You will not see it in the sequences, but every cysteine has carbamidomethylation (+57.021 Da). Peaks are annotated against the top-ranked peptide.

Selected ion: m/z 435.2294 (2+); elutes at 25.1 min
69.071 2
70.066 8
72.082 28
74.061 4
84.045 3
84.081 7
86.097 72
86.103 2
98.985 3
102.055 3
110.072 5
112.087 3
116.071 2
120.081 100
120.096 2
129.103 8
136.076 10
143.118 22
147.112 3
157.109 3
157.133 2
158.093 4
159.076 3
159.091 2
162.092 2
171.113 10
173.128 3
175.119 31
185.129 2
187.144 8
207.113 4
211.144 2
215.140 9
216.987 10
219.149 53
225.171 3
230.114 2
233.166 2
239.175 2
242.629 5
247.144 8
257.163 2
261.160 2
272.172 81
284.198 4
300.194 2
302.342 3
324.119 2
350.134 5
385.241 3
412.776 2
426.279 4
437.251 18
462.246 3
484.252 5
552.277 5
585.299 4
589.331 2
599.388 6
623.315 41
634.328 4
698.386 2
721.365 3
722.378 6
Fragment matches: 175.12 (y1), 437.25 (y3), 552.28 (y4), 623.32 (y5), 722.38 (y6), 247.14 (b2), 157.11 (y1-H2O), 158.09 (y1-NH3), 257.16 (y2-NH3), 219.15 (a2), 143.12 (internal-VA-CO), 171.11 (internal-VA), 350.13 (internal-ADY), 72.08 (V immonium), 112.09 (R-NH3 immonium), 120.08 (F immonium), 136.08 (Y immonium)
Rank 1: FVADYVR
Est. probability: 99%
PTMs: none | Monoisotopic mass: 868.4443 Da | Mass error: -0.1 ppm | Bond coverage: 5 of 6 | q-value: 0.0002 | Protein: Glutamate synthase [nadph] small chain (QR46_2751, A0A132NT26) | Protein positions: 508-514

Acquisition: Species of origin: Giardia duodenalis assemblage B. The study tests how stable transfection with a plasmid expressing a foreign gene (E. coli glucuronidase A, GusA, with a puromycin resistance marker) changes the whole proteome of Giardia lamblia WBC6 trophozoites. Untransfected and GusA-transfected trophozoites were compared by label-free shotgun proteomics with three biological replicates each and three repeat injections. Recorded for this sample: strain: WBC6; material: trophozoites; genotype: wild type (untransfected); medium: modified TYI-S-33. Proteins were cut into peptides with trypsin. Instrument: Q Exactive HF; fragmentation: HCD.